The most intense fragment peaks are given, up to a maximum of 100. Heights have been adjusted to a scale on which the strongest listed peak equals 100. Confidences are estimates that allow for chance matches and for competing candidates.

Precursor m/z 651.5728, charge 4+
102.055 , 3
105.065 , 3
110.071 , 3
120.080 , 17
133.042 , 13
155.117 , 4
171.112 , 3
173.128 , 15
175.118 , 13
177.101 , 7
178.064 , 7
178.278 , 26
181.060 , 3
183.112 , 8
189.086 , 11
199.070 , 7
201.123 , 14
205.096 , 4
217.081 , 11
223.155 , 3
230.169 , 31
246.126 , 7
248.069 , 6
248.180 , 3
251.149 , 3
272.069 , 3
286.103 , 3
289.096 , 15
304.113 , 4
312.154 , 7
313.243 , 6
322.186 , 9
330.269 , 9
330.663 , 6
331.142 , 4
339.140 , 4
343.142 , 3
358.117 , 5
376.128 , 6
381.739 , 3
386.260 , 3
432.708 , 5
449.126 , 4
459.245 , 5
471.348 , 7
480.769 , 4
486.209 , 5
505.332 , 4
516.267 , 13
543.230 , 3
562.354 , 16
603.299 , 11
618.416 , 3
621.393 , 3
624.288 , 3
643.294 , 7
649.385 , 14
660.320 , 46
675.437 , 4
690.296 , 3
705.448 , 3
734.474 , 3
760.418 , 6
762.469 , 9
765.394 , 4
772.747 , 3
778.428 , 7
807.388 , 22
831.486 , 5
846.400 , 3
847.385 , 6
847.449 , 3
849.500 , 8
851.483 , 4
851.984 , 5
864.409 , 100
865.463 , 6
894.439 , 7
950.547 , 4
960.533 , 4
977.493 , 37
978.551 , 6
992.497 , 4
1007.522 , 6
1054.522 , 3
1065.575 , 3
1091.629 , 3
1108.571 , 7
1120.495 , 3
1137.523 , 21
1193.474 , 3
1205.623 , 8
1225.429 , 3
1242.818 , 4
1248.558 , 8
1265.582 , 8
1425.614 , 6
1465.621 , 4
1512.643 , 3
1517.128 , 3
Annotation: 175.118 y1+ +R; 322.186 y2+ +F; 459.245 y3+ +H; 516.267 y4+ +G; 603.299 y5+ +S; 660.320 y6+ +G; 330.663 y6++; 807.388 y7+ +F; 864.409 y8+ +G; 432.708 y8++; 977.493 y9+ +L; 1137.523 y10+ +C[Carbamidomethyl]; 1265.582 y11+ +Q; 1425.614 y12+ +C[Carbamidomethyl]; 1512.643 y13+ +S; 201.123 b2+ +LS; 978.551 b7+; 1091.629 b8+ +L; 643.294 y6-NH3+; 846.400 y8-H2O+; 847.385 y8-NH3+; 1120.495 y10-NH3+; 1248.558 y11-NH3+; 624.288 y11-H2O++; 183.112 b2-H2O+; 312.154 b3-H2O+; 960.533 b7-H2O+; 480.769 b7-H2O++; 173.128 a2+; 950.547 a7+; 171.112 int. LG; 177.101 int. GF-CO; 189.086 int. SE-CO; 199.070 int. SE-H2O; 205.096 int. GF; 217.081 int. SE; 248.069 int. SC[Carbamidomethyl]; 286.103 int. SES-H2O; 289.096 int. C[Carbamidomethyl]Q; 304.113 int. SES; 331.142 int. C[Carbamidomethyl]LG; 339.140 int. GSGH; 358.117 int. SC[Carbamidomethyl]Q-H2O; 376.128 int. SC[Carbamidomethyl]Q; 449.126 int. C[Carbamidomethyl]QC[Carbamidomethyl]; 471.348 int. K[TMT6plex]L; 505.332 int. FK[TMT6plex]; 562.354 int. GFK[TMT6plex]; 618.416 int. FK[TMT6plex]L; 649.385 int. SGFK[TMT6plex]; 675.437 int. GFK[TMT6plex]L; 705.448 int. FK[TMT6plex]LS; 102.055 imm(E); 110.071 imm(H); 120.080 imm(F); 133.042 imm(C(cam)); 230.169 intact tag
Best hit: LSESGFK[TMT6plex]LSC[Carbamidomethyl]QC[Carbamidomethyl]LGFGSGHFR, probability 99%
Elemental formula: C111[13C]4H176N31[15N]O33S2
Mass error: -0.1 ppm
Residues the ladder does not order: L1-S2, E3-K7

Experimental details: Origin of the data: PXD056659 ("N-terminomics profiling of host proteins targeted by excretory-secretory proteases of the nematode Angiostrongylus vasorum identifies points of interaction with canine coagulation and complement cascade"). Organisms in this study: Canis lupus familiaris and Angiostrongylus vasorum. Experimental condition: material: plasma (citrate); health: healthy; tmt channels: Angiostrongylus vasorum ESP-treated and PBS control, 5 dogs each; extract: post-polymer N-terminal peptides (TAILS). For digestion, trypsin was used. Instrument: Orbitrap Fusion Lumos; fragmentation: HCD.